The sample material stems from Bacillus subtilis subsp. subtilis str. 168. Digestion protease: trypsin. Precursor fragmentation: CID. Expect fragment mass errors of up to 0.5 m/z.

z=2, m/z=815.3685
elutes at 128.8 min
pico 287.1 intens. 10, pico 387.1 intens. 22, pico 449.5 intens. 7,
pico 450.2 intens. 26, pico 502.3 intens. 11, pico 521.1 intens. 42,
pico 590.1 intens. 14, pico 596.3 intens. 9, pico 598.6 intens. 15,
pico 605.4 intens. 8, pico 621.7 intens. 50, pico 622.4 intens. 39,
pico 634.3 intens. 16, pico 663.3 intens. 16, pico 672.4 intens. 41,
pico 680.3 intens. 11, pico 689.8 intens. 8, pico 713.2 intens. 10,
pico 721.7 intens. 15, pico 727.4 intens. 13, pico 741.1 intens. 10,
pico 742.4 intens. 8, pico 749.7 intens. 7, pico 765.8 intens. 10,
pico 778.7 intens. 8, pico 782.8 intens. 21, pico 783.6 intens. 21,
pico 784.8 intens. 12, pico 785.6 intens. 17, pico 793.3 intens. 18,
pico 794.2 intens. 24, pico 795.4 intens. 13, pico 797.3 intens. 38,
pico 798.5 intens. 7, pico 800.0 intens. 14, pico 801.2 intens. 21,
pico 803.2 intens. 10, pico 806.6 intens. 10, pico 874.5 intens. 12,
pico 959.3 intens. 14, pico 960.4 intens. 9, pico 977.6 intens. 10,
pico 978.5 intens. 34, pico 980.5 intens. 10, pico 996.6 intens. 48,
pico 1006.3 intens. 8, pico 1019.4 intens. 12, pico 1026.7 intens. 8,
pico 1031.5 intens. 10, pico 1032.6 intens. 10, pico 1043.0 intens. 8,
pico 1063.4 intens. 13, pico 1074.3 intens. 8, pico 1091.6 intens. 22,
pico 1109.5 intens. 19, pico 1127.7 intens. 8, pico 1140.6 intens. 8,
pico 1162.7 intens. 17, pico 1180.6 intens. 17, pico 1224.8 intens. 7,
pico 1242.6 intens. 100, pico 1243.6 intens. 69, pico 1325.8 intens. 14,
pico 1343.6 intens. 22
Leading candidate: [+43.0058]-DGAYAIDFEDLETK (prob. 0.85)
Modifications: carbamylation on the N-terminus | Chemical formula: C71H104N16O28 | Precursor mass error: +1.1 ppm | Backbone bonds with an ion: 6 of 13 | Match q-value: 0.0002 | Protein: Cystathionine beta-lyase PatB (patB, Q08432) | Species: Bacillus subtilis | Neutral mass: 1628.722 Da
Annotated peaks:
605.4  y5
996.6  y8
1109.5  y9
1180.6  y10
1343.6  y11
672.4  y11++
287.1  b3
450.2  b4
521.1  b5
634.3  b6
1140.6  b10
806.6  p-H2O++